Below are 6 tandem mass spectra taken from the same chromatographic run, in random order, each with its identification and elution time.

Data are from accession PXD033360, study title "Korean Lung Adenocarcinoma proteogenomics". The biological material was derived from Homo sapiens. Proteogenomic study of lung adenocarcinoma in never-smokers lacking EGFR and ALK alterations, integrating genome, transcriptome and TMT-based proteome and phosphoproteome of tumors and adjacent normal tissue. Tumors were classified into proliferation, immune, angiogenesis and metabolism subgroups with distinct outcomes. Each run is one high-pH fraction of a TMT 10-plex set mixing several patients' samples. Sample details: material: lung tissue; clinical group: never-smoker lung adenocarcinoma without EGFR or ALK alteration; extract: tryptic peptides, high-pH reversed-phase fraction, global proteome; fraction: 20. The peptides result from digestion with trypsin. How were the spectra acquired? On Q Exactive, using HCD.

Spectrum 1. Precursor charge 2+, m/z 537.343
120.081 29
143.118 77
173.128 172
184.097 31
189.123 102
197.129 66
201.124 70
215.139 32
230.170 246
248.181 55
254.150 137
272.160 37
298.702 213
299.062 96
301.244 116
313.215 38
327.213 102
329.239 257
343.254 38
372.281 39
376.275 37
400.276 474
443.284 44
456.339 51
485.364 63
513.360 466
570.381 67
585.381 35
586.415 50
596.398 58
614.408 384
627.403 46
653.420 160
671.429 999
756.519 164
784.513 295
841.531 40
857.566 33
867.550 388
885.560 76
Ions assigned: {"173.128": "TV-CO internal", "189.123": "y2", "197.129": "LT-H2O internal", "201.124": "TV internal", "215.139": "LT internal", "230.170": "intact tag", "272.160": "y3-H2O", "301.244": "a1", "329.239": "b1", "372.281": "a2", "400.276": "b2", "485.364": "a3", "513.360": "b3", "586.415": "a4", "596.398": "b4-H2O", "614.408": "b4", "653.420": "b5-H2O", "671.429": "b5", "756.519": "a6", "784.513": "b6", "857.566": "a7", "867.550": "b7-H2O", "885.560": "b7"}
Shortlist:
#1 (tmt)-VALTGLTVA | very high
Eluted at 166.3 min

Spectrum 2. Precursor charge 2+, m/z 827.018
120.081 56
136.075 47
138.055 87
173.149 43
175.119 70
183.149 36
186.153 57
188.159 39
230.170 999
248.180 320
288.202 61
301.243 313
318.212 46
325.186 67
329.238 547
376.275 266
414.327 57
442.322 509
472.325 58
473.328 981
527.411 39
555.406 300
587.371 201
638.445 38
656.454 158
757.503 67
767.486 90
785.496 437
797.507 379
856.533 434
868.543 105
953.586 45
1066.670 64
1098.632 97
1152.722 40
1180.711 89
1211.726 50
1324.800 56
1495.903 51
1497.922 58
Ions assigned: {"230.170": "intact tag", "301.243": "a1", "325.186": "PLN internal", "329.238": "b1", "376.275": "y1", "414.327": "a2", "442.322": "b2", "473.328": "y2", "527.411": "a3", "555.406": "b3", "587.371": "y3", "638.445": "b4-H2O", "656.454": "b4", "757.503": "a5", "767.486": "b5-H2O", "785.496": "b5", "797.507": "y5", "856.533": "b6", "868.543": "y6", "953.586": "b7", "1066.670": "b8", "1098.632": "y8", "1152.722": "a9", "1180.711": "b9", "1211.726": "y9", "1324.800": "y10"}
Shortlist:
#1 (tmt)-VLLTEAPLNPK(tmt) | very high
Eluted at 154.4 min

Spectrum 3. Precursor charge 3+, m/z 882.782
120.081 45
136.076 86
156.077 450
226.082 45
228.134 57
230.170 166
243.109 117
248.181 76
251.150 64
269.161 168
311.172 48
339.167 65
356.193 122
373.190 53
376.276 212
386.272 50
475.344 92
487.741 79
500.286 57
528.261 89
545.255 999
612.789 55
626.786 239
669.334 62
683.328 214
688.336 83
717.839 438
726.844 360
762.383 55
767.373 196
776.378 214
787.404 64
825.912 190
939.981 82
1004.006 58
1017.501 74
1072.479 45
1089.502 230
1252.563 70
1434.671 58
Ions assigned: {"136.076": "immonium Y", "156.077": "y1", "228.134": "LN internal", "230.170": "intact tag", "243.109": "NQ internal", "251.150": "y2-H2O", "269.161": "y2", "356.193": "LNQ internal", "373.190": "LC(cam)V internal", "386.272": "b1", "487.741": "b6++", "500.286": "b2-NH3", "528.261": "y4", "545.255": "b7++", "626.786": "b8++", "683.328": "b9++", "717.839": "b10-H2O++", "726.844": "b10++", "767.373": "b11-H2O++", "776.378": "b11++", "825.912": "b12++", "1072.479": "b7-NH3", "1089.502": "b7", "1252.563": "b8", "1434.671": "b10-H2O"}
Shortlist:
#1 (tmt)-RMPC(cam)AEDYLSVVLNQLC(cam)VLH | very high
Eluted at 179.3 min

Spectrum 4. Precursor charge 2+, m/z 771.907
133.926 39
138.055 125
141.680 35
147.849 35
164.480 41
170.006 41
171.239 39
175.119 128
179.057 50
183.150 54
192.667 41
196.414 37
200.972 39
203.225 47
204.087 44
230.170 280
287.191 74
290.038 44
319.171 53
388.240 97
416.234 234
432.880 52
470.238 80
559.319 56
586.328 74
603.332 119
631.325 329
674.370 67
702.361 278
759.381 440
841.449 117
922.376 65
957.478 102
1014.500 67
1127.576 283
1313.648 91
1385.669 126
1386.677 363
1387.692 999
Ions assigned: {"175.119": "y1", "230.170": "intact tag", "287.191": "b1", "319.171": "y3", "388.240": "a2", "416.234": "b2", "586.328": "y6", "603.332": "a5", "631.325": "b5", "702.361": "b6", "759.381": "b7", "841.449": "y9", "957.478": "b9", "1014.500": "b10", "1127.576": "y13"}
Shortlist:
#1 (tmt)-GESGAAGPTGPIGSR | very high
Eluted at 95.1 min

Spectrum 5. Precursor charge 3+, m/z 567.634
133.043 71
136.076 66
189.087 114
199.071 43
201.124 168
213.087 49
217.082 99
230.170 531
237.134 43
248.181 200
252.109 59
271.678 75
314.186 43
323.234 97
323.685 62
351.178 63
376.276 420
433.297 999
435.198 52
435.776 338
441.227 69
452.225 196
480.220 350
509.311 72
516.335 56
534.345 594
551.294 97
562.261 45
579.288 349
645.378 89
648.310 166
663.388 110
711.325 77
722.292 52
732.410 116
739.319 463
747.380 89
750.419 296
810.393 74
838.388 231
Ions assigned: {"133.043": "immonium C(cam)", "189.087": "SE-CO internal", "199.071": "SE-H2O internal", "201.124": "a2", "217.082": "SE internal", "230.170": "intact tag", "237.134": "HV internal", "252.109": "NH internal", "323.685": "y4-NH3++", "351.178": "NHV internal", "376.276": "y1", "433.297": "y2", "452.225": "a4", "480.220": "b4", "516.335": "y3-H2O", "534.345": "y3", "551.294": "a5", "562.261": "b5-NH3", "579.288": "b5", "645.378": "y4-H2O", "663.388": "y4", "711.325": "a6", "722.292": "b6-NH3", "732.410": "y5-H2O", "739.319": "b6", "750.419": "y5", "810.393": "a7", "838.388": "b7"}
Shortlist:
#1 DLNHVC(cam)VISETGK(tmt) | very high
Eluted at 117.4 min

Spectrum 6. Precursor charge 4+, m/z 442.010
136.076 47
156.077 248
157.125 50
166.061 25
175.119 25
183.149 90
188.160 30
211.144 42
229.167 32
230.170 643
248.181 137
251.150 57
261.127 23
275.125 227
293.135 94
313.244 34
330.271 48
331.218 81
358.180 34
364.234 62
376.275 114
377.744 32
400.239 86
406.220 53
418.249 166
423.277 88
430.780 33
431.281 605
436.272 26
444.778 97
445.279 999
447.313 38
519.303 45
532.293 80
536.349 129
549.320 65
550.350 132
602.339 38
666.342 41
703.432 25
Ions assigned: {"136.076": "y3+++", "156.077": "y1", "183.149": "PL-CO internal", "211.144": "PL internal", "230.170": "intact tag", "251.150": "IH internal", "261.127": "LM(ox) internal", "275.125": "y2-H2O", "293.135": "y2", "331.218": "b1", "358.180": "PLM(ox) internal", "364.234": "IIH internal", "400.239": "b2-H2O", "406.220": "y3", "418.249": "b2", "436.272": "b4-H2O++", "445.279": "b4++", "519.303": "y4", "532.293": "b3", "550.350": "b6++", "602.339": "y5-CH4SO", "666.342": "y5"}
Shortlist:
#1 (tmt)-TSNK(tmt)PLM(ox)IIHH | very high
Eluted at 99.2 min